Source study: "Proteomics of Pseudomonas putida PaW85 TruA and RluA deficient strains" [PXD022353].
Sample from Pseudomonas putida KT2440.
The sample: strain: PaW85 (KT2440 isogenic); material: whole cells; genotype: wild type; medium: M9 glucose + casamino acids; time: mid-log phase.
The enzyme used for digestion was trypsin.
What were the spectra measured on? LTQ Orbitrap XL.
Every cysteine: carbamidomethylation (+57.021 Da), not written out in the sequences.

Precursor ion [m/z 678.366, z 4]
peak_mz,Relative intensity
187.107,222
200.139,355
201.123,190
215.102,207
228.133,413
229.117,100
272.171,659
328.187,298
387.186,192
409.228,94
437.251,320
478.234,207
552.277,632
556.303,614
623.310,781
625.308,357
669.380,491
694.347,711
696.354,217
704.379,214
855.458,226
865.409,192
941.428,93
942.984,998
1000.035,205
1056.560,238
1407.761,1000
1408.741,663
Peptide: SALDVLNISDFKPQVDLWLFHPR (0.90)
Elemental formula: C127H192N32O34 | Intensity explained: 62% | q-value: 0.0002 | Source protein: Transcriptional regulator, LysR family (PP_3227, Q88HX6) | Protein positions: 252-274 | Taxon: Pseudomonas putida | Neutral mass: 2709.435 Da
Explained peaks:
* 187.107 = internal DV-CO
* 200.139 = internal LN-CO
* 201.123 = internal IS
* 215.102 = internal DV
* 228.133 = internal LN
* 229.117 = internal LD
* 272.171 = y2
* 328.187 = internal LDV
* 387.186 = b4
* 409.228 = y3
* 556.303 = y4
* 669.380 = y5
* 696.354 = b7-NH3
* 704.379 = y11 2+
* 855.458 = y6
* 942.984 = y15 2+
* 1056.560 = y17 2+
* 1407.761 = y11